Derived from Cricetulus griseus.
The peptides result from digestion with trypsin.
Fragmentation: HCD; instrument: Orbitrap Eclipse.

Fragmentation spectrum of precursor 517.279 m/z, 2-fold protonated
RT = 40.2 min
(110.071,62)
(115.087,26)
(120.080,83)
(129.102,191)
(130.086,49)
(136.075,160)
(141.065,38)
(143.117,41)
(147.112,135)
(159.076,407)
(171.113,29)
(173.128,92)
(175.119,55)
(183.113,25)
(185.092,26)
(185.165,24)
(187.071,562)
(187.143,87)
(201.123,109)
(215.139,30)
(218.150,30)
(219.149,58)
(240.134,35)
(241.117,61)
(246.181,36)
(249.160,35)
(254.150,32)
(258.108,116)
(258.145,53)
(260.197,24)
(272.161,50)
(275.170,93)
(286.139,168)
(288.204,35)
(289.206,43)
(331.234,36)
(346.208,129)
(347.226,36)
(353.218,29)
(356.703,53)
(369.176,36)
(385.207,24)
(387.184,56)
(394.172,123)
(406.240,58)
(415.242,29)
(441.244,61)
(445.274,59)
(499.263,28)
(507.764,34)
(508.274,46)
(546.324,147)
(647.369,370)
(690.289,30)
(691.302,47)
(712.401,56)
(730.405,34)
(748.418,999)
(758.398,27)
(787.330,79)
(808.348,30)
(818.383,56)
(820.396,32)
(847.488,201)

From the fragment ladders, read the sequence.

Taking the precursor at m/z 517.279 with its charge of 2+, we get a neutral mass of 1032.543 Da.

y fragments, read from the C-terminus, starting with one water and one proton (19.018):
y1 147.112: +128.094 = K
y2 218.150: +71.038 = A
y3 275.170: +57.020 = G
y4 346.208: +71.038 = A
y5 445.274: +99.066 = V
y6 546.324: +101.050 = T
y7 647.369: +101.045 = T
y8 748.418: +101.049 = T
y9 847.488: +99.070 = V
From the final y ion to the whole peptide (MH+): 186.06 = a gap that could be W, or A + D, or E + G

From the N-terminus, the b series, with one proton (1.007) as its origin:
b? 187.071: +186.064 = a gap that could be W, or A + D, or E + G
b? 286.139: +99.068 = V
b? 387.184: +101.045 = T

Reading, N- to C-terminus: (186.064 Da)VTTTVAGAK (unresolved stretches are given as masses).

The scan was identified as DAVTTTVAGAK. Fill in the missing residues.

186.064 Da is DA, whose residues add up to 186.064.
Total: 1032.545 Da calculated, 1032.543 Da from the precursor.

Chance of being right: 99%
Peak assignments: [(129.10, "y1-H2O"), (130.09, "y1-NH3"), (143.12, "AV-CO internal"), (147.11, "y1"), (159.08, "a2"), (171.11, "AV internal"), (187.07, "b2"), (201.12, "y2-NH3"), (218.15, "y2"), (254.15, "AVT-H2O internal"), (258.15, "a3"), (272.16, "AVT internal"), (275.17, "y3"), (286.14, "b3"), (346.21, "y4"), (369.18, "b4-H2O"), (387.18, "b4"), (415.24, "y9-H2O++"), (445.27, "y5"), (508.27, "parent-H2O++"), (546.32, "y6"), (647.37, "y7"), (730.41, "y8-H2O"), (748.42, "y8"), (847.49, "y9")]